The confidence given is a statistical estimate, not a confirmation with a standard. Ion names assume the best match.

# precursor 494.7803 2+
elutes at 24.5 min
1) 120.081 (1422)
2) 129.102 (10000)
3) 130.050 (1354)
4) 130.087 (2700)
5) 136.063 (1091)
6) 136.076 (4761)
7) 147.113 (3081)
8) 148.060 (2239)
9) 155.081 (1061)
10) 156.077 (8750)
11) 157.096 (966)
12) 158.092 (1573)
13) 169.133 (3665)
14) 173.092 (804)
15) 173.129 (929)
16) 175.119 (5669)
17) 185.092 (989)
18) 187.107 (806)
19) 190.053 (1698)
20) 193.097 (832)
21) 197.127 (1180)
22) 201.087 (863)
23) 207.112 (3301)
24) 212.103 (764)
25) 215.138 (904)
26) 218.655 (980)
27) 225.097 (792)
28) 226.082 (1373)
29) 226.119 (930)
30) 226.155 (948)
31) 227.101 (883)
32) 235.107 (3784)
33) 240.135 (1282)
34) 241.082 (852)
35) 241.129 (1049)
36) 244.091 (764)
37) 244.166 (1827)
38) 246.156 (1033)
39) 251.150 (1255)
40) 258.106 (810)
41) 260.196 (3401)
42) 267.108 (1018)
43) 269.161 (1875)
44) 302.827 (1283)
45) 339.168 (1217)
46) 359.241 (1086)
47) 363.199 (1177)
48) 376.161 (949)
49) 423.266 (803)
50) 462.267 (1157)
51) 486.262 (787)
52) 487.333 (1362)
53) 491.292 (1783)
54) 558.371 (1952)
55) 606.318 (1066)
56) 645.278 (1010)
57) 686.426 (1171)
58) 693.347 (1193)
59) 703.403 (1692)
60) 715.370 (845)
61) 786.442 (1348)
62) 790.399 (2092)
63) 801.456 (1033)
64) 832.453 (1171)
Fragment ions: 175.119 y_1 +R, 462.267 y_4 +TSV, 703.403 y_6 +IQ, 832.453 y_7 +E, 715.370 b_6, 158.092 y_1-NH3, 486.262 prec-NH3++
Shortlist:
#1 REIQTSVR	0.80
#2 something else	0.20
Precursor neutral mass: 987.546 Da

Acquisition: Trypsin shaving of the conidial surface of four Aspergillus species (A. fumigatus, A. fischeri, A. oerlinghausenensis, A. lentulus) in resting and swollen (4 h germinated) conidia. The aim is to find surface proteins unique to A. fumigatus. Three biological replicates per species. Recorded for this sample: material: conidial surface peptides (trypsin shaving); medium: potato dextrose agar. The proteins were cleaved with trypsin. MS instrument: Q Exactive HF.